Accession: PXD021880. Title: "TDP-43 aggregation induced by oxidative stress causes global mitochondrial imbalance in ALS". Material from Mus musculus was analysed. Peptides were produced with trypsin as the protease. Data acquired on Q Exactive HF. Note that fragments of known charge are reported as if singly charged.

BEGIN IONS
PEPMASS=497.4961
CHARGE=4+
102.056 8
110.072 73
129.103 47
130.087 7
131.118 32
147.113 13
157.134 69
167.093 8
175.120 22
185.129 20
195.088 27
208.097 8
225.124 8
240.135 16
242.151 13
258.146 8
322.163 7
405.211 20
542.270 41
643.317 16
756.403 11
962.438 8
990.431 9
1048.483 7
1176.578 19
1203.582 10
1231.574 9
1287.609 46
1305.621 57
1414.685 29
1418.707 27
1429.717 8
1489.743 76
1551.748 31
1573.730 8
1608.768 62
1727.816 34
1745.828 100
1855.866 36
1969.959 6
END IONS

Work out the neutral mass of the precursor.
1985.955 Da, which is the difference m/z − 1.00728 multiplied by 4.

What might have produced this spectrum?
LQHGHSDRYHLTHTER [99%]

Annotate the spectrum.
1745.828 is y14 | 110.072 is immonium H | 1608.768 is y13 | 542.270 is y4 | 1855.866 is y15-H2O | 1727.816 is y14-H2O | 1551.748 is y12 | 1414.685 is y11 | 195.088 is int(HG) | 175.120 is y1 | 405.211 is y3 | 643.317 is y5 | 242.151 is b2 | 756.403 is y6 | 1203.582 is a10 | 1231.574 is b10 | 102.056 is immonium E | 225.124 is b2-NH3 | 167.093 is int(HG-CO) | 322.163 is y5^2

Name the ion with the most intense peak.
The ion at m/z 1745.828 is y14, corresponding to the last 14 residues (HGHSDRYHLTHTER), charge 1+.

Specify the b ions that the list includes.
b2 and b10.

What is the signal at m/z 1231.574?
The peak at m/z 1231.574 comes from b10, that is, the first 10 residues (LQHGHSDRYH), charge 1+.